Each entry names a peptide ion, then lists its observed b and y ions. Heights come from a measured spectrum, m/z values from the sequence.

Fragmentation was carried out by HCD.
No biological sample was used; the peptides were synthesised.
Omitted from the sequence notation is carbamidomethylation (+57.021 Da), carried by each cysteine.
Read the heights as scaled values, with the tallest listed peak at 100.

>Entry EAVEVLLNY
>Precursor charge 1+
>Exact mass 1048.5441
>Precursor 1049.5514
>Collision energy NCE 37
#ProductMz	height	label
641.350	3	b6
528.266	24	b5
429.198	100	b4
409.208	2	y3
300.155	97	b3
296.124	10	y2
201.087	73	b2
182.081	3	y1

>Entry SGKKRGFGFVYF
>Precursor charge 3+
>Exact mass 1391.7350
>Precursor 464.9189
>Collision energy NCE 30
#ProductMz	height	label
1064.600	4	b10
965.532	6	b9
818.463	1	b8
761.442	2	b7
614.335	35	b11 2+
532.804	100	b10 2+
483.269	36	b9 2+
409.735	2	b8 2+
381.224	1	b7 2+
329.150	13	y2
273.156	1	b3
166.086	61	y1
145.061	1	b2
137.081	4	b3 2+

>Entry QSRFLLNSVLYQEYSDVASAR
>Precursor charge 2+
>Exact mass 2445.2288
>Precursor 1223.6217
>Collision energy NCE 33
#ProductMz	height	label
1943.950	9	b16
1927.976	10	y17
1828.923	5	b15
1449.785	5	b12
1401.664	8	y12
1288.580	9	y11
1158.663	11	b10
1045.579	5	b9
997.458	8	y9
946.510	8	b8
868.416	9	y8
618.321	6	y6
519.267	6	b4
503.294	100	y5
404.225	12	y4
372.199	8	b3
333.188	5	y3
246.156	10	y2
175.119	28	y1

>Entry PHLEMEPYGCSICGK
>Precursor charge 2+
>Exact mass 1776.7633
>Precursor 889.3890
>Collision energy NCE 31
#ProductMz	height	label
1543.659	31	y13
1430.575	28	y12
1414.613	7	b12
1301.532	21	y11
1301.529	21	b11
1214.497	2	b10
1170.492	19	y10
1054.466	5	b9
1041.449	73	y9
997.445	3	b8
944.396	2	y8
840.863	31	y14 2+
781.333	12	y7
737.329	40	b6
724.312	5	y6
608.286	13	b5
564.281	9	y5
477.249	21	y4
477.246	21	b4
364.165	29	y3
348.203	17	b3
235.119	100	b2
204.134	10	y2
147.113	2	y1

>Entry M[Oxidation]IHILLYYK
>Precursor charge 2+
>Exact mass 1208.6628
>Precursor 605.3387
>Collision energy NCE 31
#ProductMz	height	label
1063.564	7	b8
1062.635	4	y8
949.551	72	y7
900.501	48	b7
812.492	46	y6
737.438	59	b6
699.408	45	y5
624.354	39	b5
586.324	19	y4
531.821	7	y8 2+
511.270	28	b4
475.279	100	y7 2+
473.239	26	y3
398.186	32	b3
310.176	61	y2
261.127	12	b2
147.113	54	y1

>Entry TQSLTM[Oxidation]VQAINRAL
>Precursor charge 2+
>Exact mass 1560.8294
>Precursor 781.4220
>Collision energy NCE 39
#ProductMz	height	label
1332.730	8	y12
1245.698	3	y11
1132.614	12	y10
1031.567	11	y9
884.531	52	y8
785.463	72	y7
657.404	58	y6
586.367	26	y5
473.283	46	y4
430.230	3	b4
359.240	11	y3
317.146	44	b3
230.114	100	b2
203.139	2	y2
132.102	3	y1

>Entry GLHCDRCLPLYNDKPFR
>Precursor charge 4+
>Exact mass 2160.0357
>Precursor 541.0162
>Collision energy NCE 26
#ProductMz	height	label
1012.445	5	b8
807.861	15	b13 2+
776.405	6	y6
750.348	6	b12 2+
711.864	4	y11 2+
693.326	13	b11 2+
664.317	92	y15 3+
662.362	10	y5
631.848	3	y10 2+
618.631	60	y14 3+
611.795	46	b10 2+
575.306	35	y9 2+
565.287	13	y13 3+
555.253	20	b9 2+
547.335	10	y4
526.945	8	y12 3+
506.726	43	b8 2+
470.238	6	y7 2+
468.202	3	b4
450.184	8	b7 2+
419.240	100	y3
388.706	8	y6 2+
383.873	4	y9 3+
370.169	4	b6 2+
331.685	6	y5 2+
322.187	4	y2
308.172	18	b3
274.171	17	y4 2+
210.124	9	y3 2+
175.119	13	y1
171.113	15	b2

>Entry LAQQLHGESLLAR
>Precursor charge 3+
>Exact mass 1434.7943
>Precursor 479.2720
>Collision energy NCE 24
#ProductMz	height	label
1123.622	1	y10
1077.569	1	b10
995.563	2	y9
964.485	1	b9
882.479	4	y8
877.453	1	b8
745.420	9	y7
688.399	1	y6
661.862	100	y12 2+
626.344	85	y11 2+
562.315	16	y10 2+
559.356	4	y5
539.288	1	b10 2+
498.285	9	y9 2+
482.746	1	b9 2+
472.324	2	y4
441.743	7	y8 2+
441.246	2	b4
439.230	2	b8 2+
374.709	1	b7 2+
359.240	4	y3
346.198	2	b6 2+
313.187	3	b3
280.182	1	y5 2+
246.156	2	y2
185.128	25	b2
180.124	1	y3 2+
175.119	2	y1

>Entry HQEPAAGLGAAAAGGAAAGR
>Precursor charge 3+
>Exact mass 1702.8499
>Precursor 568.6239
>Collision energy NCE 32
#ProductMz	height	label
1003.496	5	b11
932.458	11	b10
900.465	8	y12
861.421	23	b9
843.443	7	y11
804.400	18	b8
772.406	20	y10
701.369	35	y9
691.316	33	b7
634.294	9	b6
630.332	55	y8
601.799	4	b14 2+
559.295	100	y7
537.770	19	b12 2+
502.251	52	b11 2+
466.733	70	b10 2+
445.252	7	y5
431.214	83	b9 2+
402.704	21	b8 2+
374.215	6	y4
346.162	8	b7 2+
317.651	4	b6 2+
315.670	3	y8 2+
303.178	8	y3
266.125	6	b2
232.140	6	y2
175.119	17	y1